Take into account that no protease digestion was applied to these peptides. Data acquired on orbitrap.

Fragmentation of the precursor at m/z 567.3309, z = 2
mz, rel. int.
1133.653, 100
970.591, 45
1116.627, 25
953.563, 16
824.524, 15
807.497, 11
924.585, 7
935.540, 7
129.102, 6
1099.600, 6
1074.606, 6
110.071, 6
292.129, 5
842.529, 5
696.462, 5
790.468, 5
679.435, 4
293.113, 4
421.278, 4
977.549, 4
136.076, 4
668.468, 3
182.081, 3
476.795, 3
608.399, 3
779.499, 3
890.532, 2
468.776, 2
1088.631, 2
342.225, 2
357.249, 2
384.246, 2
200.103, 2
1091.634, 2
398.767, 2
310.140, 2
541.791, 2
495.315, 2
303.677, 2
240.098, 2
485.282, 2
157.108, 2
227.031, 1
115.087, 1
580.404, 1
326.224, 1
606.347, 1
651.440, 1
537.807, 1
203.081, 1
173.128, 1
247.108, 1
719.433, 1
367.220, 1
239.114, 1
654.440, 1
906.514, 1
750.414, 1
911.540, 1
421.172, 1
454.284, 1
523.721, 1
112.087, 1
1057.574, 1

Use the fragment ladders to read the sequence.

The precursor is at m/z 567.3309, its charge is 2+, and its neutral mass is 1132.647 Da.

y series (read from the C-terminus; start 19.018, water plus a proton):
y1 182.081: +163.063 = Y
y2 310.140: +128.059 = Q
y(n) 750.414: +440.274 = residues left unassigned
y(n) 906.514: +156.100 = R
y(n) 977.549: +71.035 = A
Delta mass, final y ion to intact peptide (MH+): 156.11 = R

With a proton (1.007) as the starting point, the b ladder from the N-terminus reads:
b(n) 384.246: +383.239 = residues left unassigned
b(n) 696.462: +312.216 = perhaps R + R
b(n) 824.524: +128.062 = Q
Beyond the last b ion, up to the whole peptide (MH+, less water): 291.12 = possibly Q + Y (order not shown)

What the steps support is RAR(312.216 Da)QQY; they leave the rest open.

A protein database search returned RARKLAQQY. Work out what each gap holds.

312.216 = KLA (calculated 312.216)
Peptide mass: 1132.647 Da (calculated).

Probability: 0.99
What each peak is:
* 182.081 = y1
* 310.140 = y2
* 750.414 = y6
* 906.514 = y7
* 977.549 = y8
* 384.246 = b3
* 696.462 = b6
* 824.524 = b7
* 476.795 = b8++
* 292.129 = y2-H2O
* 293.113 = y2-NH3
* 421.172 = y3-NH3
* 367.220 = b3-NH3
* 495.315 = b4-NH3
* 608.399 = b5-NH3
* 679.435 = b6-NH3
* 807.497 = b7-NH3
* 668.468 = a6
* 1133.653 = precursor
* 112.087 = imm(R-NH3)
* 136.076 = imm(Y)